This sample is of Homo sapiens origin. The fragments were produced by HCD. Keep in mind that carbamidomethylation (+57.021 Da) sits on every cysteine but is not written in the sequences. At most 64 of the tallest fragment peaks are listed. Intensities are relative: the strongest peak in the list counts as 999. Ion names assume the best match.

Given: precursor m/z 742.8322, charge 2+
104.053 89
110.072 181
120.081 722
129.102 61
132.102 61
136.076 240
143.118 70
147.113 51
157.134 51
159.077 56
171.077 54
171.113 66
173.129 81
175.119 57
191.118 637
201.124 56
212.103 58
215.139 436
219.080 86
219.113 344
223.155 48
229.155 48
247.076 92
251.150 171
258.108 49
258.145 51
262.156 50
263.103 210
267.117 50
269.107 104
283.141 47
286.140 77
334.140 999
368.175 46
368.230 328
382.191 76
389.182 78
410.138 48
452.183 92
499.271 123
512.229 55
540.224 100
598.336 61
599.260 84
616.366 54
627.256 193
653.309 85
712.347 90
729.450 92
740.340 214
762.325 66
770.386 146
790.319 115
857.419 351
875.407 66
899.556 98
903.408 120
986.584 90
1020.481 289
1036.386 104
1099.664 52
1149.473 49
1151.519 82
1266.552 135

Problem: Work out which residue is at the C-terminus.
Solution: Valine [V].

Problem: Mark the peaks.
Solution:
y3 368.23
y4 499.27
y5 598.34
y7 770.39
y8 857.42
y9 1020.48
y10 1151.52
y11 1266.55
b2 219.11
b3 334.14
a2 191.12
int DM-CO 219.08
int HL-CO 223.16
int DM 247.08
int HL 251.15
int FD 263.10
int MH 269.11
int VMH 368.18
int MHL 382.19
int DMY 410.14
imm. M 104.05
imm. H 110.07
imm. F 120.08
imm. Y 136.08

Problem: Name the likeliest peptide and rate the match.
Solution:
1. AFDMYSGDVMHLV, 99%

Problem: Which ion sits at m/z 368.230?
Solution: The ion y3 accounts for m/z 368.230: the last 3 residues (HLV), charge 1+.

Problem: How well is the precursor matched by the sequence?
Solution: Referenced to the computed m/z of 742.8311, the error is +1.5 ppm.

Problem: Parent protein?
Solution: Protein FAM3D (FAM3D, Q96BQ1), residues 118 to 130.

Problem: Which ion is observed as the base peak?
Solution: For m/z 334.140, the assignment is b3: the first 3 residues (AFD), charge 1+.